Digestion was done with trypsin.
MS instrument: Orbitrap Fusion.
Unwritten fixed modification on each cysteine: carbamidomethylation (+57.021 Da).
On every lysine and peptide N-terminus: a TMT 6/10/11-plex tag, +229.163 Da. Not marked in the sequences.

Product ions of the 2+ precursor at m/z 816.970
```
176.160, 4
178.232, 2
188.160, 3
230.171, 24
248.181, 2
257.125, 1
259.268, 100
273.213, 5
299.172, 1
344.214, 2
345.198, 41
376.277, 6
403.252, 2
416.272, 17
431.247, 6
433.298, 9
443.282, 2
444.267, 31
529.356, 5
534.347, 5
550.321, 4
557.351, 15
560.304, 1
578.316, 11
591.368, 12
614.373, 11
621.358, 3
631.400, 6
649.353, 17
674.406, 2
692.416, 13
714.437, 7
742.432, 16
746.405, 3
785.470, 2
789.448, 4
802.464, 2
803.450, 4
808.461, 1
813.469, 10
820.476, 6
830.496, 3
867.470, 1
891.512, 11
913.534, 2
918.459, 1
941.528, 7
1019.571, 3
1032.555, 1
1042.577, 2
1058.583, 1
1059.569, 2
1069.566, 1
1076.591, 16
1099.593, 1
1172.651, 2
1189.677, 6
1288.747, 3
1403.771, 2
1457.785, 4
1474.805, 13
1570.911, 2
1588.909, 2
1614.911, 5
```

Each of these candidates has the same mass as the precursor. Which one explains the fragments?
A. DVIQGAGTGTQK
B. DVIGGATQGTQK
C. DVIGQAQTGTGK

The peptide is DVIGQAQTGTGK (C).

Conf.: very strong
Annotated peaks: [(230.171, "intact tag"), (257.125, "internal-GQA"), (299.172, "internal-IGQ"), (345.198, "b(1)"), (376.277, "y(1)"), (416.272, "a(2)"), (433.298, "y(2)"), (444.267, "b(2)"), (529.356, "a(3)"), (534.347, "y(3)"), (557.351, "b(3)"), (591.368, "y(4)"), (614.373, "b(4)"), (674.406, "y(5)-H2O"), (692.416, "y(5)"), (714.437, "a(5)"), (742.432, "b(5)"), (785.470, "a(6)"), (802.464, "y(6)-H2O"), (803.450, "y(6)-NH3"), (808.461, "parent-NH3++"), (813.469, "b(6)"), (820.476, "y(6)"), (891.512, "y(7)"), (913.534, "a(7)"), (941.528, "b(7)"), (1019.571, "y(8)"), (1042.577, "b(8)"), (1058.583, "y(9)-H2O"), (1059.569, "y(9)-NH3"), (1076.591, "y(9)"), (1099.593, "b(9)"), (1172.651, "y(10)-NH3"), (1189.677, "y(10)"), (1288.747, "y(11)")]